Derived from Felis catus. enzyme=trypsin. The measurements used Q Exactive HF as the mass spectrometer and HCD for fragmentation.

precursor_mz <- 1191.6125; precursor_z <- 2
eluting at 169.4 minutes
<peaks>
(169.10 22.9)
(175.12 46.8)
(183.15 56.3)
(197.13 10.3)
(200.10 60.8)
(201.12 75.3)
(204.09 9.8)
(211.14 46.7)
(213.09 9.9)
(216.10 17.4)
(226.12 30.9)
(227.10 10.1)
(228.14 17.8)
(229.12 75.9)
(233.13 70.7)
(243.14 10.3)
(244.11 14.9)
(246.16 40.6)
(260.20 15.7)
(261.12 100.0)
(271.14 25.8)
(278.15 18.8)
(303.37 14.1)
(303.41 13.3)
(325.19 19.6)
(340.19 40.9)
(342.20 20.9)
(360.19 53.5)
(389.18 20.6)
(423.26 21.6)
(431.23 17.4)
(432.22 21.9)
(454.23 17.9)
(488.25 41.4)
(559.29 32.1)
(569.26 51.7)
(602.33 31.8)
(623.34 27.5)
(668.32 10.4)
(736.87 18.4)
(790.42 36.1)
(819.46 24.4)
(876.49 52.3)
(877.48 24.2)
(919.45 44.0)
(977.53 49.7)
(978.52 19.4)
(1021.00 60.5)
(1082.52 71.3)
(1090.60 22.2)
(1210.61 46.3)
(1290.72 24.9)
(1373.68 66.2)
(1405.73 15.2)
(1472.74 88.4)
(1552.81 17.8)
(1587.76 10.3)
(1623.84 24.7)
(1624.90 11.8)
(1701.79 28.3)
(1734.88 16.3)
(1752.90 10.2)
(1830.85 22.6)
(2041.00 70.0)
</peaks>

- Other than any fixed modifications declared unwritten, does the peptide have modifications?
  Negative.

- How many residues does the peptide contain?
  Length: 21 residues.

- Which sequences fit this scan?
  DLLPIENDVYKYETSGIGEAR - very strong

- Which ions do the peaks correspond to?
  [(175.12, "y1"), (183.15, "LP-CO internal"), (201.12, "a2"), (211.14, "LP internal"), (228.14, "GIG internal"), (229.12, "b2"), (246.16, "y2"), (340.19, "PIE internal"), (342.20, "b3"), (432.22, "y4"), (454.23, "PIEN internal"), (569.26, "PIEND internal"), (602.33, "y6"), (736.87, "y13^2"), (790.42, "y8"), (919.45, "y9"), (1021.00, "y18^2"), (1082.52, "y10"), (1210.61, "y11"), (1373.68, "y12"), (1472.74, "y13"), (1587.76, "y14"), (1701.79, "y15"), (1830.85, "y16"), (2041.00, "y18")]

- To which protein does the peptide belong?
  Syntaxin binding protein 1 (STXBP1, A0ABI8ALC4), residues 255 to 275.